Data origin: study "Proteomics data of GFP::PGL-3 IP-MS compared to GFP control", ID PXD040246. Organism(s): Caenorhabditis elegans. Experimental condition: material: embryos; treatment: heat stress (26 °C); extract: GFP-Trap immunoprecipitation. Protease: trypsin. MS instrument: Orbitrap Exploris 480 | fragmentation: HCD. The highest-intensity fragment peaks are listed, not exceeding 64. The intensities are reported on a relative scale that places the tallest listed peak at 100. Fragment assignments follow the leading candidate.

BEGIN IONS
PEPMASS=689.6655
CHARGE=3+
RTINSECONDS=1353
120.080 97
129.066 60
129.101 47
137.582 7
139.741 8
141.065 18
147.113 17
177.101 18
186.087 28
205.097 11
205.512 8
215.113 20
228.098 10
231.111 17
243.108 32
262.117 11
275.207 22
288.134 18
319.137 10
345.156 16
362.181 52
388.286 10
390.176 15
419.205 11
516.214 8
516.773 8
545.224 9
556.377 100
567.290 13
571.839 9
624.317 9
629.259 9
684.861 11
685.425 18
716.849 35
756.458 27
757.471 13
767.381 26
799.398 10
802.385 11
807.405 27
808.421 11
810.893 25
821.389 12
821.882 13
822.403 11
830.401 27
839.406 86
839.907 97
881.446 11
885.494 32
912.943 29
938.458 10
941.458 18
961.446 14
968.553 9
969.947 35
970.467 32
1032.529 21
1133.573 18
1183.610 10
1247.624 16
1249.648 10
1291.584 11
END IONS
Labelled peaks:
556.377,y5+
120.080,imm F
839.907,y16++ isotope
839.406,y16++
129.066,b2+
362.181,a5+
129.101,y1-H2O+
716.849,y13++
969.947,y19++
243.108,b4+
885.494,y8+
912.943,y17++
186.087,b3+
830.401,y16-H2O++
756.458,y7+
807.405,y16-CH4SO++
767.381,y14++
810.893,y15++
275.207,y2+
1032.529,y9+
215.113,a4+
1133.573,y10+
685.425,y6+
177.101,GF-CO internal
941.458,y18++
147.113,y1+
1247.624,y11+
390.176,b5+
961.446,y19-NH3++
567.290,y10++
684.861,y13-CH4SO++
802.385,y15-NH3++
262.117,GGF internal
205.097,GF internal
319.137,GGFG internal
388.286,y3+
624.317,y11++
516.214,b7-H2O+
516.773,y9++
Sequences that fit:
1. GAGGFGSTGQNTM(+15.99)EAEPALKK [0.99]
PTMs: oxidation on M13
Molecular formula: C86H139N25O32S
Error: +0.4 ppm
Share of listed intensity explained: 79%
Bonds covered: 17 of 20
Protein's organism: Caenorhabditis elegans
Observed mass: 2065.975 Da
Order taken from the database: G1-A2, G9-Q10, P17-A18